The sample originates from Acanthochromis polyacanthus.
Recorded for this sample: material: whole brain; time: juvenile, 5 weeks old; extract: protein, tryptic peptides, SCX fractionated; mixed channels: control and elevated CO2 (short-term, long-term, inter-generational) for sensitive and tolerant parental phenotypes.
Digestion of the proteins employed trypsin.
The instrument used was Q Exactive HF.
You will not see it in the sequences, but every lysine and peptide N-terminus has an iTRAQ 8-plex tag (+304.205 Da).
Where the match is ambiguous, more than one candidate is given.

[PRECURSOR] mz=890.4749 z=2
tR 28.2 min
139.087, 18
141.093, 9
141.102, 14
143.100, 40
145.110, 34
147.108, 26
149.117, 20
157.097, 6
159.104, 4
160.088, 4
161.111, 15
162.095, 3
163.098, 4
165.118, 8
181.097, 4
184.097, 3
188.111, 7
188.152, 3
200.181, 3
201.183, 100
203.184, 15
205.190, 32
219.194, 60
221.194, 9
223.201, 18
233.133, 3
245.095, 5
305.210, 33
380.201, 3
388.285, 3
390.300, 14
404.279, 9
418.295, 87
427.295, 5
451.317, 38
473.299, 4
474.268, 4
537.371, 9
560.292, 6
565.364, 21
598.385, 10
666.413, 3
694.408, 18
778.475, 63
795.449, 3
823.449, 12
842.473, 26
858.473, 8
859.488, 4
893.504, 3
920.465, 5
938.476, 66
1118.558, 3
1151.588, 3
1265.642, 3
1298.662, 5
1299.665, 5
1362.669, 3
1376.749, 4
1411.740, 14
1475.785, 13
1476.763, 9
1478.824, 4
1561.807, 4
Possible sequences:
* LFEEDPM[Oxidation]FK [99%]
Modifications: oxidation on M7 | Formula: C68[13C]14H126N16[15N]2O23S | Precursor error: -1.2 ppm | Intensity explained: 44% | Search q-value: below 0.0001 | From protein: Fetuin B (A0A3Q1EAE6) | Species: Acanthochromis polyacanthus | Precursor neutral mass: 1778.935 Da | Order taken from the database: P6-M7
Peak labels: {"305.210": "whole tag", "390.300": "a1", "418.295": "b1", "451.317": "y1", "537.371": "a2", "565.364": "b2", "598.385": "y2", "666.413": "a3", "694.408": "b3", "778.475": "y4-CH4SO", "795.449": "a4", "823.449": "b4", "842.473": "y4", "858.473": "prec-CH4SO++", "893.504": "y5-CH4SO", "920.465": "b5-H2O", "938.476": "b5", "1118.558": "b7-CH4SO", "1151.588": "y7-CH4SO", "1298.662": "y8-CH4SO", "1299.665": "y8-CH4SO isotope"}